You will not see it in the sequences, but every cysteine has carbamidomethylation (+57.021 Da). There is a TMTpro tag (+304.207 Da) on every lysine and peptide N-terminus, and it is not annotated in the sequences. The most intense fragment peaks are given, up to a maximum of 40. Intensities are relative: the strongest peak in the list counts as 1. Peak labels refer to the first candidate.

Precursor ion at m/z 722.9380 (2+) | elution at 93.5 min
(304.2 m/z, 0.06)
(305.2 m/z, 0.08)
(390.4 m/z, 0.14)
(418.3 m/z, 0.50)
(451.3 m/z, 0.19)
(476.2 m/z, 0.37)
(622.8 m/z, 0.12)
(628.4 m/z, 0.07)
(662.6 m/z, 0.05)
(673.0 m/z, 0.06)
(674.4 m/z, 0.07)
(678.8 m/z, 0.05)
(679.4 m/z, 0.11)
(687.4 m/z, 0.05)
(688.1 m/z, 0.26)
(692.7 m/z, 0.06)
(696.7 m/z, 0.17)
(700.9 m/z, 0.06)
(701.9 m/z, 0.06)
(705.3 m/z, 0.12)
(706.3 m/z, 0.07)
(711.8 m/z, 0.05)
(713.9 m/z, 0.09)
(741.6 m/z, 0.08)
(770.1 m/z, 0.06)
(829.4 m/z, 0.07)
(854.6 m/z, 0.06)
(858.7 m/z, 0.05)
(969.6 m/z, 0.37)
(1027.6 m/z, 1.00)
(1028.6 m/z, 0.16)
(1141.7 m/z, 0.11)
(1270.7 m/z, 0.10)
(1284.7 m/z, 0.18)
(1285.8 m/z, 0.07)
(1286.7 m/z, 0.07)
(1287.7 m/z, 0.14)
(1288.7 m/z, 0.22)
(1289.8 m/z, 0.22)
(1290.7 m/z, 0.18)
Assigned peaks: y(2) +ER 304.2, y(4) +AT 476.2, y(9) 1027.6, b(1) +L 418.3, b(3) +PL 628.4, b(4) +L 741.6, b(5) +L 854.6, b(6) +D 969.6, b(8) +AT 1141.7, b(9) +E 1270.7, y(6)-NH3 687.4, a(1) 390.4, p-H2O^2+ 713.9, y(9) 13C 1028.6
Candidate: LPLLLDATER 0.99
Mods: only the fixed ones; Elemental formula: C59[13C]7H114N14[15N]2O19; Mass error: -0.5 ppm; Matched intensity: 53%; Bonds covered: 7 of 9; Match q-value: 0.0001; Source protein: Phenylacetate-coenzyme A ligase (KY5_7674c, A0A291QMB5); Location: 4-13

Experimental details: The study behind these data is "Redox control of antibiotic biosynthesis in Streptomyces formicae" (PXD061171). Organism of origin: Streptomyces formicae. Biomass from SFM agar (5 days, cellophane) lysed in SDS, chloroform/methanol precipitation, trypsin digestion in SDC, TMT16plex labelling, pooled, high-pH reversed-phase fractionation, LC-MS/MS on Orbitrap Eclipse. Sample details: material: whole-cell biomass; medium: SFM agar; time: 5 days growth. The sample was digested using trypsin. MS instrument: Orbitrap Eclipse | fragmentation: CID. Expect fragment mass errors of up to 0.5 m/z.